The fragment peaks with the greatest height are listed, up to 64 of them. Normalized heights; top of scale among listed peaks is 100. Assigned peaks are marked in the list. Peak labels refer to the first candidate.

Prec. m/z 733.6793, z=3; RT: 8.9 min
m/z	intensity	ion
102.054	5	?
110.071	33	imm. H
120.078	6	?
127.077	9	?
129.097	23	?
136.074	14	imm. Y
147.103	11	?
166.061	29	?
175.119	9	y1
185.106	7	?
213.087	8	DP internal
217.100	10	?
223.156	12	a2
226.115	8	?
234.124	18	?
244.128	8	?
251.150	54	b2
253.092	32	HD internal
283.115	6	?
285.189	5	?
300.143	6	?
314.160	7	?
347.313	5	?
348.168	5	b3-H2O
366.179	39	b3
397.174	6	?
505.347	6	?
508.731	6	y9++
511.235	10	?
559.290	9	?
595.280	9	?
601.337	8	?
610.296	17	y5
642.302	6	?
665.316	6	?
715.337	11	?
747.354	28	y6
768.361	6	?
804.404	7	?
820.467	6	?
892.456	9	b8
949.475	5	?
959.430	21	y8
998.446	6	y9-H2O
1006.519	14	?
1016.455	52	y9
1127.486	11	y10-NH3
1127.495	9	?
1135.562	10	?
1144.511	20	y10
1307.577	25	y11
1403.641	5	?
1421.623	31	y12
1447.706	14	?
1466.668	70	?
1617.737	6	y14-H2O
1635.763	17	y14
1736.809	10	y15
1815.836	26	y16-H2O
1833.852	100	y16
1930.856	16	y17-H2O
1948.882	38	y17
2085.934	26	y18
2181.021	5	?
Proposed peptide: IHDPTTLNYQGPDHGSQYR, probability 0.99
PTMs: none | Chemical formula: C95H139N29O32 | Precursor mass error: +0.9 ppm | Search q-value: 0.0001 | Order not fixed by the main ion series: T6-L7, P12-D13, G15-Y18

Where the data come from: Protease used: trypsin.